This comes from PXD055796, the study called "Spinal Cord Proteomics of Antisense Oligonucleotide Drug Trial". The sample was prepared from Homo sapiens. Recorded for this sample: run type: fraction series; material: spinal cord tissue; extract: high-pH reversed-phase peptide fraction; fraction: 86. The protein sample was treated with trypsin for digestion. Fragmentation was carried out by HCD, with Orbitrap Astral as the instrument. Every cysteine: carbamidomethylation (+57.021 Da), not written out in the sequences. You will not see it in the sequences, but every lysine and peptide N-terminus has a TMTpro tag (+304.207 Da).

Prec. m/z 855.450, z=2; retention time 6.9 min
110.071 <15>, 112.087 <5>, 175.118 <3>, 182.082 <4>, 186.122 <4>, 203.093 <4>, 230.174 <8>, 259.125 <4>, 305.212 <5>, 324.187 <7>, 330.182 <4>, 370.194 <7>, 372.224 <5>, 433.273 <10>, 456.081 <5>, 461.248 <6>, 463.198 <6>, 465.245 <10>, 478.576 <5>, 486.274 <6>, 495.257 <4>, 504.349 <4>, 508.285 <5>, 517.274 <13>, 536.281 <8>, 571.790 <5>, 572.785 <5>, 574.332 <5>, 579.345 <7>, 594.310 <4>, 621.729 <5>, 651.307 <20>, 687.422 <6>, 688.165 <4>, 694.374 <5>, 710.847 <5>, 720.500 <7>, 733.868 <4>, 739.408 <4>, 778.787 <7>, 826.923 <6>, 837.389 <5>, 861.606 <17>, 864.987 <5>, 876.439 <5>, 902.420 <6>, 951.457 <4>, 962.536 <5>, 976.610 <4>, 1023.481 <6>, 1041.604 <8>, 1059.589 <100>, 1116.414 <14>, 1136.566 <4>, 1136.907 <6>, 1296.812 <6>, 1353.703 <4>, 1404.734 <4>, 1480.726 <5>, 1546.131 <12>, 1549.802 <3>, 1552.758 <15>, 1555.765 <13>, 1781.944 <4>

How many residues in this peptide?
Length: 13 residues.

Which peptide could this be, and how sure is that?
CADPQFIIGGATR
Probability: 99%
Runners-up: none found

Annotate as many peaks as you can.
ion	m/z
imm(R-NH3)	112.09
y1	175.12
whole tag	305.21
y3-NH3	330.18
y5	461.25
b1	465.25
a2	508.29
b2	536.28
y6	574.33
b3	651.31
y7	687.42
y9	962.54
b6	1023.48
y10	1059.59
b7	1136.57

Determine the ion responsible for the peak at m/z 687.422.
The signal at m/z 687.422 corresponds to y7, namely the last 7 residues (IIGGATR), charge 1+.

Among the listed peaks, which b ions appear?
b1, b2, b3, b6 and b7.

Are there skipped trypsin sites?
None were missed.

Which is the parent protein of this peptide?
Calpain-2 catalytic subunit (CAPN2, P17655), residues 82 to 94.